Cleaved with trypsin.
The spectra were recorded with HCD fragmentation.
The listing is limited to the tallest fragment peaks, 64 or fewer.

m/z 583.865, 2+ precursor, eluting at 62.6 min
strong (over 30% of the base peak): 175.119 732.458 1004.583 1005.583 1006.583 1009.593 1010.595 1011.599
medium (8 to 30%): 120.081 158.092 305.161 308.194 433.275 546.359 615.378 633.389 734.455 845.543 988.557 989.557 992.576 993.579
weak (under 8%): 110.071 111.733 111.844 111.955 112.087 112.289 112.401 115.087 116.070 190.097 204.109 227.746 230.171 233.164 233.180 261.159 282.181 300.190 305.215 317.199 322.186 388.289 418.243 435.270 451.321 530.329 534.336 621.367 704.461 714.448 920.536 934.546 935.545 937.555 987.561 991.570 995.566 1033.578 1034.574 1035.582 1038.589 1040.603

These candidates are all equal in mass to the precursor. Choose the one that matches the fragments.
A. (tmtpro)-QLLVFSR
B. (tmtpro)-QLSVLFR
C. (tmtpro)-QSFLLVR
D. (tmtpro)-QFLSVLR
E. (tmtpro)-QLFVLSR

Candidate B. Matched b and y ions: 5 for A, 11 for B, 3 for C, 3 for D and 5 for E.

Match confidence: 0.99
Ions assigned: 112.087 is immonium R-NH3; 120.081 is immonium F; 158.092 is y1-NH3+; 175.119 is y1+; 282.181 is LSV-H2O internal; 300.190 is LSV internal; 305.161 is y2-NH3+; 305.215 is cleaved tag; 322.186 is y2+; 418.243 is y3-NH3+; 433.275 is b1+; 435.270 is y3+; 534.336 is y4+; 546.359 is b2+; 615.378 is b3-H2O+; 621.367 is y5+; 633.389 is b3+; 704.461 is a4+; 714.448 is b4-H2O+; 732.458 is b4+; 734.455 is y6+; 845.543 is b5+